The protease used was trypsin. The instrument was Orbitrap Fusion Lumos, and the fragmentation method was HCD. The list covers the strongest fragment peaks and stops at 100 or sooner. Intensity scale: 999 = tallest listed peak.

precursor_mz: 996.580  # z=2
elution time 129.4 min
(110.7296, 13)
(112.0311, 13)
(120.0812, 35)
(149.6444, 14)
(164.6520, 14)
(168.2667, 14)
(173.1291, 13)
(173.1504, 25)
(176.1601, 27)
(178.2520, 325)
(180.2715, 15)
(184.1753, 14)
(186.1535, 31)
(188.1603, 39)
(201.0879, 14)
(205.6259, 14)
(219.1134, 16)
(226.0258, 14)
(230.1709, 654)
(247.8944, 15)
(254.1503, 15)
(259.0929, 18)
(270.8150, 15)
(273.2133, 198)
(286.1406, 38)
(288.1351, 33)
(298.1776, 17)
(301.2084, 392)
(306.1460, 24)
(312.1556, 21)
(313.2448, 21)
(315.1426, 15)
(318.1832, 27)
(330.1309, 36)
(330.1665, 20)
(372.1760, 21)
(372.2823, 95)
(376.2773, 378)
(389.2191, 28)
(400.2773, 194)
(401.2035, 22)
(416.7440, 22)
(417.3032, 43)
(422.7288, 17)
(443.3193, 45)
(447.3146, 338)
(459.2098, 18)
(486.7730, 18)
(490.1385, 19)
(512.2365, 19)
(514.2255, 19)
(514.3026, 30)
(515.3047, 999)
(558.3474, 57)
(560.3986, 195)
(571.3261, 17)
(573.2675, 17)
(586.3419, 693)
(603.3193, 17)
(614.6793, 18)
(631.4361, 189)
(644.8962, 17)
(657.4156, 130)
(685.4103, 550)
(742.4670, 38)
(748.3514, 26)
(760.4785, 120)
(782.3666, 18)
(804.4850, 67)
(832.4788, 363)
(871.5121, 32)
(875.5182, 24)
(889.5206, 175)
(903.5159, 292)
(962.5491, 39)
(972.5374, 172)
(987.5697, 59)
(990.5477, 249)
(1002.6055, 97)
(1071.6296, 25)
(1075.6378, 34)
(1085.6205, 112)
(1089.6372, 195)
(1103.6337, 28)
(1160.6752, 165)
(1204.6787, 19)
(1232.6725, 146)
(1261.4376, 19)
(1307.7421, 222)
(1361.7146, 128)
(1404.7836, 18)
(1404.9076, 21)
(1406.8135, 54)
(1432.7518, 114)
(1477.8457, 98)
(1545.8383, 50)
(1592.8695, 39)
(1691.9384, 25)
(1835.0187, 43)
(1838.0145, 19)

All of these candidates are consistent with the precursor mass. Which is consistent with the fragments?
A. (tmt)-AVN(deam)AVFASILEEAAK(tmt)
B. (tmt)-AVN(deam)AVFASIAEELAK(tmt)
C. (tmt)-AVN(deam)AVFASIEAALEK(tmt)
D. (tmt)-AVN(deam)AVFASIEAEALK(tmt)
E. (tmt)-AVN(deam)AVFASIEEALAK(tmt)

Option E.

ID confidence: 99%
Annotation: 515.3047 b3 | 586.3419 b4 | 230.1709 cleaved tag | 685.4103 b5 | 301.2084 b1 | 376.2773 y1 | 832.4788 b6 | 447.3146 y2 | 903.5159 b7 | 990.5477 b8 | 1307.7421 y10 | 273.2133 a1 | 1089.6372 y8 | 560.3986 y3 | 400.2773 b2 | 631.4361 y4 | 889.5206 y6 | 972.5374 b8-H2O | 1160.6752 y9 | 1232.6725 b10 | 657.4156 a5 | 1361.7146 b11 | 760.4785 y5 | 1432.7518 b12 | 1085.6205 b9-H2O | 1477.8457 y12 | 1002.6055 y7 | 372.2823 a2 | 804.4850 a6 | 987.5697 precursor-H2O^2 | 558.3474 a4 | 1406.8135 y11 | 1545.8383 b13 | 1592.8695 y13 | 962.5491 a8 | 742.4670 y5-H2O | 286.1406 int. VN(deam)A | 330.1309 int. EEA | 120.0812 imm. F | 1075.6378 a9 | 288.1351 int. FAS-H2O | 871.5121 y6-H2O | 1103.6337 b9 | 389.2191 int. AVFA | 318.1832 int. AVF | 1071.6296 y8-H2O | 1691.9384 y14 | 306.1460 int. FAS | 875.5182 a7 | 401.2035 int. ASIE | 312.1556 int. SIE-H2O | 372.1760 int. IEE | 330.1665 int. SIE | 1204.6787 a10 | 259.0929 int. EE | 459.2098 int. SIEE | 219.1134 int. FA | 201.0879 int. EA